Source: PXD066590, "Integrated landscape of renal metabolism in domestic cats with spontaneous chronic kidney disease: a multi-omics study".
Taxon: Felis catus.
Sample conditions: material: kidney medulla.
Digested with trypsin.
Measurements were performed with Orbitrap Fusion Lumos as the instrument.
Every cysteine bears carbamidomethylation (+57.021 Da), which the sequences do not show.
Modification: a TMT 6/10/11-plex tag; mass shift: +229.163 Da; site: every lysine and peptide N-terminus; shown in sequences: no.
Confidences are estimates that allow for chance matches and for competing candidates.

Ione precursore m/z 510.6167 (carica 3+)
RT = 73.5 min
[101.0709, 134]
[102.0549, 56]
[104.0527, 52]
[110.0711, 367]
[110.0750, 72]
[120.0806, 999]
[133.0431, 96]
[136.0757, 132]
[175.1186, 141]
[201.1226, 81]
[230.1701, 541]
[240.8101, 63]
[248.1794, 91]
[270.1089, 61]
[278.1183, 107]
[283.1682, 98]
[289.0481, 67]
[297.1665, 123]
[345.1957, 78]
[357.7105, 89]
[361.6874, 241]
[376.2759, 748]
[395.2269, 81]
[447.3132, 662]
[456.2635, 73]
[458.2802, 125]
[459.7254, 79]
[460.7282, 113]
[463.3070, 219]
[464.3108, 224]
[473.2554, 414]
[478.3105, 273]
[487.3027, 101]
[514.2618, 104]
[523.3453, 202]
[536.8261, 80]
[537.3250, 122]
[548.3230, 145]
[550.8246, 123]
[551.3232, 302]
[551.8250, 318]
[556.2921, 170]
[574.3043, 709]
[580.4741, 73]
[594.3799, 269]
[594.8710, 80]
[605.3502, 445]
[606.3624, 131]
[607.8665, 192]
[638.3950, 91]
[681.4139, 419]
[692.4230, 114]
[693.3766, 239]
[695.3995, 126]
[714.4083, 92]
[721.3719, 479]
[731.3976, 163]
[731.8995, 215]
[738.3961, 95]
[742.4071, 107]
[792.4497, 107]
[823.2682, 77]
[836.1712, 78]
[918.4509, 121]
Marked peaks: 101.07 imm. Q; 120.08 imm. F; 230.17 whole tag; 376.28 y1; 447.31 y2; 473.26 b3; 556.29 b4-H2O; 574.30 b4; 594.38 y3; 681.41 y4; 693.38 a5; 721.37 b5; 792.45 y5-NH3; 918.45 b7-H2O
Potential peptides: {"AGDTFQSFAK": "99%"}
Theoretical neutral mass: 1528.8291 Da
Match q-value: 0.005
Source protein: Deoxyribonuclease-2-alpha (DNASE2, A0ABI8ARS7)
Taxon: Felis catus
Order taken from the database: A1-D3